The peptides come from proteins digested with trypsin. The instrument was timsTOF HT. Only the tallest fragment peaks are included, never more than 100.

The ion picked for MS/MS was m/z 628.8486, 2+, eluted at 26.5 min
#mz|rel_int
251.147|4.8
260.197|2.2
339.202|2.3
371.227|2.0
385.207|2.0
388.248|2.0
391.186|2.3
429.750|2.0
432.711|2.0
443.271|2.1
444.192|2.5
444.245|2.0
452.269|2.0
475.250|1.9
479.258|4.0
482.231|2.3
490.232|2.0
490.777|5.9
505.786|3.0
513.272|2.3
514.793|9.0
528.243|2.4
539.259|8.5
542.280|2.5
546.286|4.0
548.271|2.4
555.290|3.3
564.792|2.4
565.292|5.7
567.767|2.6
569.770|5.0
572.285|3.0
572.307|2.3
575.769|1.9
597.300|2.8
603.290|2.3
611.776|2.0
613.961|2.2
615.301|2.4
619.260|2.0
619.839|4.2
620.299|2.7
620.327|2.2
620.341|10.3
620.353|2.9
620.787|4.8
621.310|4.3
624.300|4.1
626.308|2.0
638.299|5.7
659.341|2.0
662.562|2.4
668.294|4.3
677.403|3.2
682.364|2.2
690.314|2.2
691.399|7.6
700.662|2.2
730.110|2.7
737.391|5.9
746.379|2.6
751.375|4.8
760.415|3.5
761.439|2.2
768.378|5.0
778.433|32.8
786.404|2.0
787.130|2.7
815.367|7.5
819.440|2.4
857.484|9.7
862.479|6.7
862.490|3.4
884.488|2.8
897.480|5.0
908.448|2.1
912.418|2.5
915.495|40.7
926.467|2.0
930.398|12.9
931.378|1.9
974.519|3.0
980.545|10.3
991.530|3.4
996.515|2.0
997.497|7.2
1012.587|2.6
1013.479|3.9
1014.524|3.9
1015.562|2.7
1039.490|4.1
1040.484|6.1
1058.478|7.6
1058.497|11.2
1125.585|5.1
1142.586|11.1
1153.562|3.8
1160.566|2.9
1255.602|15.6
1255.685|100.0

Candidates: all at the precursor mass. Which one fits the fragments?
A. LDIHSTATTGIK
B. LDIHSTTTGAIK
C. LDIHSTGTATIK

Option B.

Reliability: 0.99
Ions assigned:
y2: 260.197
y4-NH3: 371.227
y4: 388.248
internal STTT: 391.186
b4: 479.258
y10-H2O++: 505.786
y10++: 514.793
y11++: 572.307
parent-H2O++: 619.839
parent-NH3++: 620.327
y7: 691.399
y8-H2O: 760.415
b7: 768.378
y8: 778.433
y9-H2O: 897.480
b9-H2O: 908.448
y9: 915.495
b9: 926.467
b10: 997.497
y11-H2O: 1125.585
Another precursor seems to contribute: SIKDFENSYR, charge 2, m/z 629.81; its peaks: b4 444.245, y4 539.259, y6 815.367, y7 930.398, y8 1058.497